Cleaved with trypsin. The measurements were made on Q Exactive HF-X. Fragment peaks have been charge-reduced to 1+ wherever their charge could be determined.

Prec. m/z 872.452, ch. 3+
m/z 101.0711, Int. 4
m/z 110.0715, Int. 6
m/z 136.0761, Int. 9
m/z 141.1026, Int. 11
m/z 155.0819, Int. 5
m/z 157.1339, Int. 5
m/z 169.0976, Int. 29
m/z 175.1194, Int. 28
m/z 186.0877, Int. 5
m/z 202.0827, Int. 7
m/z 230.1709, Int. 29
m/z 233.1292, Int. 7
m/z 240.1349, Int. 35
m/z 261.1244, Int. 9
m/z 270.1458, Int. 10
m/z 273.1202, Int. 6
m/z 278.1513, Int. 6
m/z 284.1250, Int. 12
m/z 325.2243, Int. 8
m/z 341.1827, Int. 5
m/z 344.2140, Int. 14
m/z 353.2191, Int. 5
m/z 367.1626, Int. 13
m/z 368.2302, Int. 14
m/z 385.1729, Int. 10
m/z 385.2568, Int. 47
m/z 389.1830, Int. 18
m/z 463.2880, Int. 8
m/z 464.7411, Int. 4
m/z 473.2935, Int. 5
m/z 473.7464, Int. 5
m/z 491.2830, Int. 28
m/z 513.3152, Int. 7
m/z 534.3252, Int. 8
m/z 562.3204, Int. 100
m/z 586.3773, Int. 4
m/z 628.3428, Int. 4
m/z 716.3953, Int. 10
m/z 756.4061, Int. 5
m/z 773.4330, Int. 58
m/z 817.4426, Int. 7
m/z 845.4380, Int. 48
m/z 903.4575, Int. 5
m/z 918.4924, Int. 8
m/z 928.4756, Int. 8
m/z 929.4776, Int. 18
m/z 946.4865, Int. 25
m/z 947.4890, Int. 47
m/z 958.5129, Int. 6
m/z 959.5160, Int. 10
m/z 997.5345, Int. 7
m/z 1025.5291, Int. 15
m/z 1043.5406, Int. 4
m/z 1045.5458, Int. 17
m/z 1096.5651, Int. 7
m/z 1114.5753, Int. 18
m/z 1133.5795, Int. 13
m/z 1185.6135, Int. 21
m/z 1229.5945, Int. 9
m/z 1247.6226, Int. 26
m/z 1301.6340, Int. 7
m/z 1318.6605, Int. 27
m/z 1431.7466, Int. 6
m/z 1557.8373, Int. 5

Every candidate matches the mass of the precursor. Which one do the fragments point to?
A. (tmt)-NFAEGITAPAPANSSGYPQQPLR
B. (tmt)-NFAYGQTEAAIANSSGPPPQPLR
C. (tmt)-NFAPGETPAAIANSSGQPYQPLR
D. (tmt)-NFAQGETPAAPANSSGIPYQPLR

The answer is C.

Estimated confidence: 0.99
Matched peaks: 101.0711 [immonium Q], 136.0761 [immonium Y], 141.1026 [int. AP-28], 155.0819 [int. PG], 169.0976 [int. AP], 175.1194 [y1], 186.0877 [int. AN], 202.0827 [int. NS], 230.1709 [tag ion], 233.1292 [int. PY-28], 240.1349 [int. PAA], 261.1244 [int. PY], 270.1458 [int. TPA], 273.1202 [int. ANS], 284.1250 [int. PGE], 341.1827 [int. TPAA], 344.2140 [b1], 353.2191 [int. PAAI], 368.2302 [y3-17], 385.1729 [int. PGET], 385.2568 [y3], 389.1830 [int. QPY], 463.2880 [a2], 491.2830 [b2], 513.3152 [y4], 534.3252 [a3], 562.3204 [b3], 716.3953 [b5], 756.4061 [y6-17], 773.4330 [y6], 817.4426 [a6], 845.4380 [b6], 918.4924 [a7], 928.4756 [b7-18], 946.4865 [b7], 958.5129 [y8], 1025.5291 [b8-18], 1043.5406 [b8], 1045.5458 [y9], 1096.5651 [b9-18], 1114.5753 [b9], 1185.6135 [b10], 1229.5945 [y11-17]